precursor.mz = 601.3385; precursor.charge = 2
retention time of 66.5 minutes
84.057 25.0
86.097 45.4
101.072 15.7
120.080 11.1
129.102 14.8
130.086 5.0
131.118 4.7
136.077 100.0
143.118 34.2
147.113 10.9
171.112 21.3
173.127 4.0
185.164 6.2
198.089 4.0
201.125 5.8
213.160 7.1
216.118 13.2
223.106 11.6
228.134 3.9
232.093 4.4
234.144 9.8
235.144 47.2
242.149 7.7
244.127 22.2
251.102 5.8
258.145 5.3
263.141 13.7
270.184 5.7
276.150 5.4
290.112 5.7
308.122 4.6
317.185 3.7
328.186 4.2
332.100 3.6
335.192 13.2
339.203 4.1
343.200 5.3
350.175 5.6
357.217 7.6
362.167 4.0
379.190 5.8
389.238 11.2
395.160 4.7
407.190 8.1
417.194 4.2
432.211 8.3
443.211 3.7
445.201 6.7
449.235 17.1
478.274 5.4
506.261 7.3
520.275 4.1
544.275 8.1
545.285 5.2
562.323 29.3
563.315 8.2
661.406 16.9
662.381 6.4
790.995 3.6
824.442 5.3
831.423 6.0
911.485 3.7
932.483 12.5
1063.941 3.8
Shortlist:
1. GLVTDDLVLEK	confident
Chemical formula: C53H92N12O19
Monoisotopic mass: 1200.6602 Da
Mass error: +1.9 ppm
Intensity explained: 25%
Observed mass: 1200.662 Da
Residues the ladder does not order: G1-L2, T4-V8
Annotated peaks:
- y1, 147.113
- y2, 276.150
- y3, 389.238
- y8, 932.483
- b2, 171.112
- b3, 270.184
- y1-18, 129.102
- y1-17, 130.086
- y2-18, 258.145
- a2, 143.118
- internal DLV, 328.186
- internal DDLV, 443.211
- Imm-L/I, 86.097
Probably co-isolated: VYSGVLQSGSYVLNTSK, charge 3, m/z 601.32; its peaks: y2 234.144, y3 335.192, b4 407.190, y4 449.235, b5 506.261, y8 911.485

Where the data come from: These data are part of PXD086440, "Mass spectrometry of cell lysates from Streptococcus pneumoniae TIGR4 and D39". Species listed for the study: Streptococcus pneumoniae TIGR4 and Streptococcus pneumoniae D39. The sample: strain: TIGR4; genotype: wild type; material: cell lysate; extract: size-exclusion fractions 4-5, >10 kDa, SDS-PAGE band. The protease here was trypsin. MS instrument: Q Exactive HF.